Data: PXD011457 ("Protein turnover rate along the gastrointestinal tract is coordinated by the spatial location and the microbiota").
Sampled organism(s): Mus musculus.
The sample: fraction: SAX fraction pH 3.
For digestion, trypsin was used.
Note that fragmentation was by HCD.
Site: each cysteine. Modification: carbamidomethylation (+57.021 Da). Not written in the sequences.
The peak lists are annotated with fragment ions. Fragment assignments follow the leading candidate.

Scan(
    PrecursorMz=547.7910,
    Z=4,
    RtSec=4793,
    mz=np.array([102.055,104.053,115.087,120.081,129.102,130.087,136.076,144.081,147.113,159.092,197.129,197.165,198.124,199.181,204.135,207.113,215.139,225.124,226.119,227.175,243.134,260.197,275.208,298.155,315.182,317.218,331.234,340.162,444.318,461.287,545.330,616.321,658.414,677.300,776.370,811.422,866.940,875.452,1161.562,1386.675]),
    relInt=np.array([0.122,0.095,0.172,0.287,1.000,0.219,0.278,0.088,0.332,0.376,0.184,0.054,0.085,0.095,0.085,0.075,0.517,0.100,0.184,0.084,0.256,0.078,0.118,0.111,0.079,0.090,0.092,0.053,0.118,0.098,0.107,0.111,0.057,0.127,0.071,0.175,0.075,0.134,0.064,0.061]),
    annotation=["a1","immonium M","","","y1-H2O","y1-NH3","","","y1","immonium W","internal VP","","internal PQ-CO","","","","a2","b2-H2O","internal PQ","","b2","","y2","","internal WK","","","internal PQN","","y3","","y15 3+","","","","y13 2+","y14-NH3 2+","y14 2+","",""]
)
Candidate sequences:
1. ELVPQNLTRLMSSEEWKK (fairly high)
Mods: none
Chemical formula: C96H158N26O30S
Precursor error: -0.4 ppm
Matched intensity: 66%
Source protein: Unconventional myosin-VIIb (Myo7b, Q99MZ6)
Taxon: Mus musculus
Precursor neutral mass: 2187.135 Da
Order not shown by the fragments: E1-L2, N6-E15